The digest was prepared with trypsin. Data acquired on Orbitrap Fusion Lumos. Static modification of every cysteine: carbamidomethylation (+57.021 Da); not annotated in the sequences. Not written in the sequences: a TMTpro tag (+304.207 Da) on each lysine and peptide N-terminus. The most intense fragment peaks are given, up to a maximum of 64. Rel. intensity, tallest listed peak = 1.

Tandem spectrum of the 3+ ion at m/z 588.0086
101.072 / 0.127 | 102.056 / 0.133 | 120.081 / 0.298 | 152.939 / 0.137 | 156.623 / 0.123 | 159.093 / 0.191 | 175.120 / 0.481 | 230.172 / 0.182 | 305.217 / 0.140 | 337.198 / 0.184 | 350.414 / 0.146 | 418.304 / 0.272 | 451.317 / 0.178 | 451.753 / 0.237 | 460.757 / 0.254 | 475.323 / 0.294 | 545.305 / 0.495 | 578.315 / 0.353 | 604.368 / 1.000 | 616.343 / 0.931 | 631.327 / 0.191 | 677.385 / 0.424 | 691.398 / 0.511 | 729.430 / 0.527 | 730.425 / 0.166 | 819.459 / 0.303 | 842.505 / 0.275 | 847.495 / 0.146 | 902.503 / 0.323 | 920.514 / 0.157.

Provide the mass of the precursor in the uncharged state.
In daltons, 1761.004, from (m/z − 1.00728) × 3.

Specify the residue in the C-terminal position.
Arginine, R.

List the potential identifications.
{"LGESQTLLAAAVER": 0.99}

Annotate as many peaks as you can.
* 101.072 = Q immonium
* 102.056 = E immonium
* 175.120 = y1
* 305.217 = tag ion
* 418.304 = b1
* 475.323 = b2
* 545.305 = y5
* 604.368 = b3
* 616.343 = y6
* 691.398 = b4
* 729.430 = y7
* 819.459 = b5
* 842.505 = y8
* 902.503 = b6-H2O
* 920.514 = b6